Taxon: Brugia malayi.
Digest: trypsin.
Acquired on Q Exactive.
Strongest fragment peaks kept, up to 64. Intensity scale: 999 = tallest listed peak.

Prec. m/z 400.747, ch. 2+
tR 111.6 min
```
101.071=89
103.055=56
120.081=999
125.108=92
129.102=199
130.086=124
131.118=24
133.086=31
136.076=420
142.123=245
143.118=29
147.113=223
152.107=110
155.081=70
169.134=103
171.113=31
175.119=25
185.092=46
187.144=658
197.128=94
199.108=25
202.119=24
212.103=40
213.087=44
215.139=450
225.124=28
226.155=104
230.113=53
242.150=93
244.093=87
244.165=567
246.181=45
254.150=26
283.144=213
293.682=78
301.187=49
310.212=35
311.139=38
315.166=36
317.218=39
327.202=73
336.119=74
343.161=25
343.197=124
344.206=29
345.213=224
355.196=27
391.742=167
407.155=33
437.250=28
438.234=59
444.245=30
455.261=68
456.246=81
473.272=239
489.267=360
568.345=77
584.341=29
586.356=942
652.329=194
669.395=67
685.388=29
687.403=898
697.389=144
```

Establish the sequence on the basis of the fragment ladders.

The precursor has m/z 400.747 and charge 2+, which gives a neutral mass of 799.479 Da.

y series from the C-terminal end, starting value H2O + H+ (19.018):
y1 147.113: +128.095 = K
y2 244.165: +97.052 = P
y3 345.213: +101.048 = T
y4 473.272: +128.059 = Q
y5 586.356: +113.084 = L/I
y6 687.403: +101.047 = T
MH+ minus the last y ion: 113.08 = L/I

The matched sequence, LTIQTPK, has a theoretical mass of 799.480 Da. Note that the steps do not separate L from I.

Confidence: very strong
Labelled peaks: 147.113 -> y1 | 244.165 -> y2 | 345.213 -> y3 | 473.272 -> y4 | 586.356 -> y5 | 293.682 -> y5^2 | 687.403 -> y6 | 344.206 -> y6^2 | 215.139 -> b2 | 129.102 -> y1-H2O | 130.086 -> y1-NH3 | 226.155 -> y2-H2O | 327.202 -> y3-H2O | 455.261 -> y4-H2O | 456.246 -> y4-NH3 | 568.345 -> y5-H2O | 669.395 -> y6-H2O | 197.128 -> b2-H2O | 310.212 -> b3-H2O | 187.144 -> a2 | 391.742 -> parent-H2O^2 | 171.113 -> int TP-CO | 199.108 -> int TP | 202.119 -> int QT-CO | 212.103 -> int QT-H2O | 230.113 -> int QT | 242.150 -> int IQ | 343.197 -> int TIQ | 444.245 -> int TIQT | 101.071 -> immonium Q